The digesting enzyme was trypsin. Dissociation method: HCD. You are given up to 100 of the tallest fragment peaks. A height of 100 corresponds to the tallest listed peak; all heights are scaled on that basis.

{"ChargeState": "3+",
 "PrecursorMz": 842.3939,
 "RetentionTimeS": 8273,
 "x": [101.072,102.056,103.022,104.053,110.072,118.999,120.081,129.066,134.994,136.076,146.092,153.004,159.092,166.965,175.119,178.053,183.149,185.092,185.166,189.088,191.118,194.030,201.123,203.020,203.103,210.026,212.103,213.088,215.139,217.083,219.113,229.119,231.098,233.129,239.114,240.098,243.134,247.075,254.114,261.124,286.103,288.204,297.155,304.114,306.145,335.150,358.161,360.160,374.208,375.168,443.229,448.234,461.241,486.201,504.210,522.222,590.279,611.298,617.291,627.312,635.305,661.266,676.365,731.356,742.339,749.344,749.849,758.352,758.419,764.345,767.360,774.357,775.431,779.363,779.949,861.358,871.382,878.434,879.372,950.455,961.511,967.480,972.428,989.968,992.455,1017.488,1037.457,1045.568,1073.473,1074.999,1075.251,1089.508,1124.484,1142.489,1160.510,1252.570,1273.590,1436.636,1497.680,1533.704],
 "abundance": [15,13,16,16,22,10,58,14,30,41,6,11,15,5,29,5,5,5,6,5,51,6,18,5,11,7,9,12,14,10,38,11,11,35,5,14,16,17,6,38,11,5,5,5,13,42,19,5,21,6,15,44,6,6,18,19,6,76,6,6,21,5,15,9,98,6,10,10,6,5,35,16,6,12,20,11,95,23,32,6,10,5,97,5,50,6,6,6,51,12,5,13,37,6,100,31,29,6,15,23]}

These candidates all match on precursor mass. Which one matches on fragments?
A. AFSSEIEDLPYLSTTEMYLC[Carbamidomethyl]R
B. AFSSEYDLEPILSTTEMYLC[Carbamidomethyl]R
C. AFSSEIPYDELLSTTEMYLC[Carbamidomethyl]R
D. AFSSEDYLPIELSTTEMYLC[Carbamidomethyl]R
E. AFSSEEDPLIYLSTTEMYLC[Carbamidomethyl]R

A, which is AFSSEIEDLPYLSTTEMYLC[Carbamidomethyl]R. b and y ions with a match: 21 for A, 14 for B, 16 for C, 15 for D and 16 for E.

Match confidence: high
Fragment assignments:
- imm. E, 102.06
- imm. M, 104.05
- imm. F, 120.08
- imm. Y, 136.08
- y(1), 175.12
- internal-TT-H2O, 185.09
- internal-ST, 189.09
- a(2), 191.12
- internal-LS, 201.12
- internal-TT, 203.10
- internal-TE-H2O, 213.09
- internal-EI-CO, 215.14
- internal-SE, 217.08
- b(2), 219.11
- internal-DL, 229.12
- internal-TE, 231.10
- internal-PY-CO, 233.13
- internal-EI, 243.13
- internal-PY, 261.12
- internal-SSE-H2O, 286.10
- internal-SSE, 304.11
- b(3), 306.15
- y(2), 335.15
- internal-IED, 358.16
- internal-LPY, 374.21
- b(4)-H2O, 375.17
- y(3), 448.23
- internal-PYLS, 461.24
- b(5)-H2O, 504.21
- b(5), 522.22
- y(4), 611.30
- b(6)-H2O, 617.29
- b(6), 635.31
- y(5), 742.34
- y(12)-H2O 2+, 758.35
- b(7), 764.35
- y(12) 2+, 767.36
- b(8)-H2O, 861.36
- y(6), 871.38
- b(8), 879.37
- y(7), 972.43
- b(9), 992.46
- y(8), 1073.47
- b(10), 1089.51
- y(9)-H2O, 1142.49
- y(9), 1160.51
- b(11), 1252.57
- y(10), 1273.59
- y(12), 1533.70